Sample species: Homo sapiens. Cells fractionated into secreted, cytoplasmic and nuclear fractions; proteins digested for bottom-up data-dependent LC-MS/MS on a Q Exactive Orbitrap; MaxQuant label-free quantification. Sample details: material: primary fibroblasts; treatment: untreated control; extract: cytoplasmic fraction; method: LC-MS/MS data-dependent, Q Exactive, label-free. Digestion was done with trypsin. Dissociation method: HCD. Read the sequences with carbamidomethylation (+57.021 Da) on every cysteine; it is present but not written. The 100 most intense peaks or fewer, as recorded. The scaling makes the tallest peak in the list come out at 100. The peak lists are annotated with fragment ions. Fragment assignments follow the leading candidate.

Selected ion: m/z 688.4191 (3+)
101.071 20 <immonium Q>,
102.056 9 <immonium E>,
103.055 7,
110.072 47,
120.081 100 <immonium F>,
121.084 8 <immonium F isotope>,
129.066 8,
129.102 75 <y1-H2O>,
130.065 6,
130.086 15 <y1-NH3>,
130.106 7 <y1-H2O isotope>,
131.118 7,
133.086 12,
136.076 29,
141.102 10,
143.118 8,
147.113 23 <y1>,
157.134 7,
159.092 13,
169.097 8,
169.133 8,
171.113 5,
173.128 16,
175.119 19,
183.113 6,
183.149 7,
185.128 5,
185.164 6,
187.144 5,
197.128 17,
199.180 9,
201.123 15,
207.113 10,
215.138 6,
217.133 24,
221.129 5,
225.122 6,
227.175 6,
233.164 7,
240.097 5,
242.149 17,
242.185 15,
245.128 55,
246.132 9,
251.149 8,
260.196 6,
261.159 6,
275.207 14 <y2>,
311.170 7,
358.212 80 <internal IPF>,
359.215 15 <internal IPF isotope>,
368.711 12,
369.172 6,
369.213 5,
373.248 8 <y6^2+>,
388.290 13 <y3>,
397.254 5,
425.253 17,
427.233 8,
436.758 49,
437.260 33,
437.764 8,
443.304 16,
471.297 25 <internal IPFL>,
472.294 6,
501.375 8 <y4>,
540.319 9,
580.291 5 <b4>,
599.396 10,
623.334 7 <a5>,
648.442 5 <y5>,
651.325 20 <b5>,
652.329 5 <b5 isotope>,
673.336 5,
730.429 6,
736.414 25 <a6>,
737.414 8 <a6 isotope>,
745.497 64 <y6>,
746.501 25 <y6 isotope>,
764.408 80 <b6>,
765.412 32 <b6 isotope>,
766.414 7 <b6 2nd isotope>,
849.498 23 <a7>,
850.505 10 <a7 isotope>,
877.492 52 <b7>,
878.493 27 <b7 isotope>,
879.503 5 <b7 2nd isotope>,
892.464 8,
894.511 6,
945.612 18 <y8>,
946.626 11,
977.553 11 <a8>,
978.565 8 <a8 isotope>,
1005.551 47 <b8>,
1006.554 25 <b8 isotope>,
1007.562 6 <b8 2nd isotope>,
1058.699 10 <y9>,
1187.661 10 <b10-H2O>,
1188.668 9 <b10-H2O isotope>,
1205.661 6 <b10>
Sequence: FFREALLQISIPFLLKK
Conf.: 99%
Runners-up: none
Modifications: none
Elemental formula: C102H163N23O22
Source protein: Protein Niban 2 (NIBAN2, Q96TA1)
Residues: 491-507
Species: Homo sapiens
Order not shown by the fragments: F1-E4